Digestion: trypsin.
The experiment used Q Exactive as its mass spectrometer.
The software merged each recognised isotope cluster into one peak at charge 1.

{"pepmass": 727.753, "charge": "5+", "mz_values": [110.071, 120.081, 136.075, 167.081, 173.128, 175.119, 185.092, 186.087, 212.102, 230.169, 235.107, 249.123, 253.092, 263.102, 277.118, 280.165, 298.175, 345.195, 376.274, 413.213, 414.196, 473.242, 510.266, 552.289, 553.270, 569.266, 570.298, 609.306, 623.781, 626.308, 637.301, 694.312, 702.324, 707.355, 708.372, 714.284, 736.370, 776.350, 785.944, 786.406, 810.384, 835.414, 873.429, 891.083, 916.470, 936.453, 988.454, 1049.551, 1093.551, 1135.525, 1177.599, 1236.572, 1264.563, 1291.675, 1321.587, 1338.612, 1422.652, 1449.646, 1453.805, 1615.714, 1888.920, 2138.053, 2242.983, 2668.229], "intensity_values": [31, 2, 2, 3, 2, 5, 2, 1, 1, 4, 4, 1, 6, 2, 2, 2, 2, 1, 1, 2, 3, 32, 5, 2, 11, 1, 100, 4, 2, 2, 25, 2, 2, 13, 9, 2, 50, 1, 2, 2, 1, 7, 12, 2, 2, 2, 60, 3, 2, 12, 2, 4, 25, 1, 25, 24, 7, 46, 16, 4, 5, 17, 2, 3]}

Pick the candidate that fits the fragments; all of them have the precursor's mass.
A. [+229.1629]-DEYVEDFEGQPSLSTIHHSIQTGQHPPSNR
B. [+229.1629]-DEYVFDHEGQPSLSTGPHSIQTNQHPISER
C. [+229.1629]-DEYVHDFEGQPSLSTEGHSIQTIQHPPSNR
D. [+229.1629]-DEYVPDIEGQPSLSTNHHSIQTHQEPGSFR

Answer: C
Matched b and y ion counts: 8 for A, 10 for B, 19 for C and 4 for D.

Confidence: secure, 99%
Fragment annotation:
110.071,imm H
120.081,imm F
136.075,imm Y
167.081,int. PS-H2O
175.119,y1
185.092,int. PS
186.087,int. GQ
230.169,cleaved tag
235.107,int. DF-CO
249.123,int. FE-CO
253.092,int. HD
263.102,int. DF
277.118,int. FE
280.165,int. PSL-H2O
298.175,int. PSL
345.195,b1
473.242,y4
552.289,y5-H2O
553.270,y5-NH3
570.298,y5
609.306,a3
623.781,b8-H2O++
637.301,b3
707.355,y6
708.372,a4
736.370,b4
786.406,y14++
835.414,y7
873.429,b5
936.453,y17-NH3++
988.454,b6
1049.551,y9
1093.551,y20++
1135.525,b7
1177.599,y10
1236.572,a8
1264.563,b8
1321.587,b9
1449.646,b10
1615.714,b12-H2O
1888.920,y17